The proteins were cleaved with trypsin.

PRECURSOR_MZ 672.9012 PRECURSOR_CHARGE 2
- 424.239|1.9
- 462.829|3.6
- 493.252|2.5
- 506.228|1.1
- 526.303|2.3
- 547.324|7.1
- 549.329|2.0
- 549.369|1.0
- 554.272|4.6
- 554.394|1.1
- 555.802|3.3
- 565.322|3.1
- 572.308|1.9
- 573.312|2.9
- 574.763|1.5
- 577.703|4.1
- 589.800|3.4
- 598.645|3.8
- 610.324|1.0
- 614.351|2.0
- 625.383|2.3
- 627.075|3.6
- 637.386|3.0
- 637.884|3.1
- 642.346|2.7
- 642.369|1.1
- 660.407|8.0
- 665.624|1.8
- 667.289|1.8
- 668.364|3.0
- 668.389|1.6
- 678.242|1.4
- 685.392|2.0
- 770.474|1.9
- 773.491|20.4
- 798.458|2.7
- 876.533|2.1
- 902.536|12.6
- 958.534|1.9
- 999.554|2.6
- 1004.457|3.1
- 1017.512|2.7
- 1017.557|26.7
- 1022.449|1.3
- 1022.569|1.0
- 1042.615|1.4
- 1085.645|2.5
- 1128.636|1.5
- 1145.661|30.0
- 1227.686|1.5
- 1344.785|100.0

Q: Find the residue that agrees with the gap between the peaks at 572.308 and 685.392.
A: Gap 113.084: leucine or isoleucine (L/I), residue mass 113.084.

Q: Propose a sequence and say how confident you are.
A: AKKDELIITASR
ID confidence: confident, 99%

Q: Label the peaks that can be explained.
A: 547.324: y5; 572.308: b5; 637.386: y11++; 637.884: y11++ M+1; 660.407: y6; 668.364: b6-NH3; 685.392: b6; 773.491: y7; 902.536: y8; 999.554: y9-H2O; 1017.557: y9; 1128.636: y10-NH3; 1145.661: y10; 1344.785: precursor

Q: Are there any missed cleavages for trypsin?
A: After K2 and K3; 2 in total.

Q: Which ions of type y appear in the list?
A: y5, y6, y7, y8, y9, y10 and y11.

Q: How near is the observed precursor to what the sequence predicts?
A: The mass error is +7.9 ppm, as the calculated m/z is 672.8959.